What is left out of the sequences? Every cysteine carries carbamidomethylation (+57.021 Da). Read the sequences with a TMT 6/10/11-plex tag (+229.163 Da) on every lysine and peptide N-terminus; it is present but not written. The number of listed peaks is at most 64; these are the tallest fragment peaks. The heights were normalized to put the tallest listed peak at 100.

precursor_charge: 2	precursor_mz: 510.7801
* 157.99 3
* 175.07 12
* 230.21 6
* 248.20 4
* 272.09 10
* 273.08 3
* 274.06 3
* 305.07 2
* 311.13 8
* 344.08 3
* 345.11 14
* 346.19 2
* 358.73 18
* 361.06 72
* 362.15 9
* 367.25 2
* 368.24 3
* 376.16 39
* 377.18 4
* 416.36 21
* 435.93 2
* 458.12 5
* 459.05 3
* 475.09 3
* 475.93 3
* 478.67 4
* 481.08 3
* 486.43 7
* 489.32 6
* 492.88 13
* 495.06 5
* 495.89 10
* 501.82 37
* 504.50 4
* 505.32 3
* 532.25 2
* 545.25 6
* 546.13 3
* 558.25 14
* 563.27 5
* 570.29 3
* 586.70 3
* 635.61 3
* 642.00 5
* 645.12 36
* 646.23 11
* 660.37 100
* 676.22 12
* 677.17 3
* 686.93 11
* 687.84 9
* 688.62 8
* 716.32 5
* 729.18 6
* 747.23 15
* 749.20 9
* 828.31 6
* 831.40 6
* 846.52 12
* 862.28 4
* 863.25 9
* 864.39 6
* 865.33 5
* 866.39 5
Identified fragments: 175.07 (y1) | 274.06 (y2) | 361.06 (y3) | 563.27 (y5) | 676.22 (y6) | 345.11 (b1) | 660.37 (b4) | 747.23 (b5) | 846.52 (b6) | 157.99 (y1-NH3) | 344.08 (y3-NH3) | 828.31 (b6-H2O) | 501.82 (prec-H2O^2) | 362.15 (y3 13C) | 677.17 (y6 13C)
Best candidate: DLSDSVR [almost certain, 99%]
Modified residues: only the fixed ones; Formula: C39[13C]4H74N11[15N]O16; Monoisotopic mass: 1019.5450 Da; Precursor mass error: +0.6 ppm; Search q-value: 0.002; Order not fixed by the main ion series: S3-D4

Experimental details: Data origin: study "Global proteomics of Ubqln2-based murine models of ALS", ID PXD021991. Species in the dataset: Homo sapiens and Mus musculus. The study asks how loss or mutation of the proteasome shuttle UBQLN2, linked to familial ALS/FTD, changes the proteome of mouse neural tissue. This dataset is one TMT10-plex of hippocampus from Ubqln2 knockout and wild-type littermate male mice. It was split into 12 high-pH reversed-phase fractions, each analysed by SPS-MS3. Conditions of this sample: material: hippocampus; tmt channels: Ubqln2 knockout and wild type littermates mixed; method: TMT10-plex SPS-MS3, Orbitrap Fusion; fraction: 8. The peptides result from digestion with trypsin. MS/MS fragmentation: CID. MS2 resolution: low (0.5 m/z tolerance).